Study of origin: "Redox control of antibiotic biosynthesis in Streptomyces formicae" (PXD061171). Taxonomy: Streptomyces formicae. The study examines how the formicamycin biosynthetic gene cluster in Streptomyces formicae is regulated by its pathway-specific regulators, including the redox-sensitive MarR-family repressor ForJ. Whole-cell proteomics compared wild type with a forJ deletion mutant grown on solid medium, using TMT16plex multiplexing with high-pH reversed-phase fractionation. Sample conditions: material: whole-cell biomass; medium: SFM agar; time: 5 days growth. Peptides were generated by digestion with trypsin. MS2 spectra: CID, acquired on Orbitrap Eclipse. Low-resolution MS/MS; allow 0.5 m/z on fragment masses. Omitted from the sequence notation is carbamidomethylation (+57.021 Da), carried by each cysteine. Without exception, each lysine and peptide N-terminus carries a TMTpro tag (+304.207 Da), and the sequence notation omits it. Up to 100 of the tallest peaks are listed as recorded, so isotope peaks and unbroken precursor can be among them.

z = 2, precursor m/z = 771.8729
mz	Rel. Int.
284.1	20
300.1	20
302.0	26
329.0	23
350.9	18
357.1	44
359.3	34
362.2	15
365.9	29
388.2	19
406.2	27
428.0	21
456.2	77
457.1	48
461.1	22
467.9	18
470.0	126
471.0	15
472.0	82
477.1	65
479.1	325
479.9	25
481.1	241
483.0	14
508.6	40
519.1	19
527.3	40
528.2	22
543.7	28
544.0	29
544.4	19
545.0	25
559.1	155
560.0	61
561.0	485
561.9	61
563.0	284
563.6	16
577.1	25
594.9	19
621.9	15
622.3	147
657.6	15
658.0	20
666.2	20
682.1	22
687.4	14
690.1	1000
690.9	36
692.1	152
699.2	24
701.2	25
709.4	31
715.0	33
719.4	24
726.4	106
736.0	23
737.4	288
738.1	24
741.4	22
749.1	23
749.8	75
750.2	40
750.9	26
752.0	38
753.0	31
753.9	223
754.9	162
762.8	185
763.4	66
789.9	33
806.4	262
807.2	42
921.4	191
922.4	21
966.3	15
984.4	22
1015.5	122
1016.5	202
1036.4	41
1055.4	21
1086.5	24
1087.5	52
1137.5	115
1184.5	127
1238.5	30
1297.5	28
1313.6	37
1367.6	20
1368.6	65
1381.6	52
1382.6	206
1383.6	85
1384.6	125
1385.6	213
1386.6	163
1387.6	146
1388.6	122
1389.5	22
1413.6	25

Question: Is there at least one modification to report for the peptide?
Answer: Modifications to report: none.

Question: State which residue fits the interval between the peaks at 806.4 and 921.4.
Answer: The gap amounts to 115.0; the matching residue is aspartate (D) at residue mass 115.0.

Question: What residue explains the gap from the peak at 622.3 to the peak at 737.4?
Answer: Peak-to-peak difference 115.1; matches aspartate (D), residue mass 115.0.

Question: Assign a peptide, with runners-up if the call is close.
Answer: TTDDCSAEIAR, 99%

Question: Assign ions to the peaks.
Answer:
  737.4 b4
  806.4 y7
  921.4 y8
  762.8 precursor-H2O 2+
  622.3 b3
  1184.5 b8
  1137.5 y10
  1368.6 b10
  807.2 y7 13C
  1036.4 y9
  359.3 y3
  709.4 a4
  1297.5 b9
  406.2 b1
  719.4 b4-H2O
  984.4 b6
  1055.4 b7
  922.4 y8 13C

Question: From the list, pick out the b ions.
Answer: b1, b3, b4, b6, b7, b8, b9 and b10.

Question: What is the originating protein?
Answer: AmfC protein (KY5_3781c, A0A291QAR6), residues 176 to 186.

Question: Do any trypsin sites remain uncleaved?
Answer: No missed cleavages.